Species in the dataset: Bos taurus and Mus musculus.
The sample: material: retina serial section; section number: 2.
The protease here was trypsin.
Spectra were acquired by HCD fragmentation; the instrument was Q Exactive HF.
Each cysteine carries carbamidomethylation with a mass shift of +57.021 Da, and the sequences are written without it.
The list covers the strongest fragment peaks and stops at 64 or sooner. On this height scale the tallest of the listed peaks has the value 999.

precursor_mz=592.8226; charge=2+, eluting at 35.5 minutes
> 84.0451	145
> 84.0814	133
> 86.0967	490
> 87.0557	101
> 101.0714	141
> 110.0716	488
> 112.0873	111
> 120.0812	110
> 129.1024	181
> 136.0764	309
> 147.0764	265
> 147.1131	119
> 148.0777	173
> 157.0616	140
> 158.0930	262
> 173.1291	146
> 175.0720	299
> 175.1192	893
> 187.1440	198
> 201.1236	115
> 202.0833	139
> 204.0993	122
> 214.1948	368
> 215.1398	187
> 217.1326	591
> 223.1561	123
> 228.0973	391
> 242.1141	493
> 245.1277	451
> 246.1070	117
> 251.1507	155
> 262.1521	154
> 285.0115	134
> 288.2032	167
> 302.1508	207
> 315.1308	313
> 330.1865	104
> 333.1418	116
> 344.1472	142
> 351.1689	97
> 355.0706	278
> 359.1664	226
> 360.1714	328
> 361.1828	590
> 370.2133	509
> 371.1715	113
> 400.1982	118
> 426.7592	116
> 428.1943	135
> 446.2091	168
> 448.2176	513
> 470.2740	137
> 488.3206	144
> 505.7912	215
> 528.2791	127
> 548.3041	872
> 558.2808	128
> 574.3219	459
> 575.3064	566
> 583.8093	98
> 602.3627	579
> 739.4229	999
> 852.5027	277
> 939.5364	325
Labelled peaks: 175.1192 is y1 +R, 288.2032 is y2 +I, 488.3206 is y4 +SI, 602.3627 is y5 +N, 739.4229 is y6 +H, 370.2133 is y6 2+, 852.5027 is y7 +L, 426.7592 is y7 2+, 939.5364 is y8 +S, 470.2740 is y8 2+, 505.7912 is y9 2+ +A, 175.0720 is b2 +SS, 246.1070 is b3 +A, 333.1418 is b4 +S, 158.0930 is y1-NH3, 157.0616 is b2-H2O, 228.0973 is b3-H2O, 315.1308 is b4-H2O, 147.0764 is a2, 583.8093 is parent-H2O 2+, 173.1291 is internal SL-CO, 201.1236 is internal SL, 202.0833 is internal NS, 223.1561 is internal LH-CO, 251.1507 is internal LH, 86.0967 is L/I immonium, 87.0557 is N immonium, 110.0716 is H immonium, 112.0873 is R-NH3 immonium
Proposed sequence: SSASLHNSIIR 0.99
Modified residues: none; Explained intensity: 47%; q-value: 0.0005; Protein: Sodium/potassium/calcium exchanger 1 (Slc24a1, Q91WD8); Protein positions: 625-635; Organism: Mus musculus; Precursor neutral mass: 1183.631 Da; Termini: one end was not made by the enzyme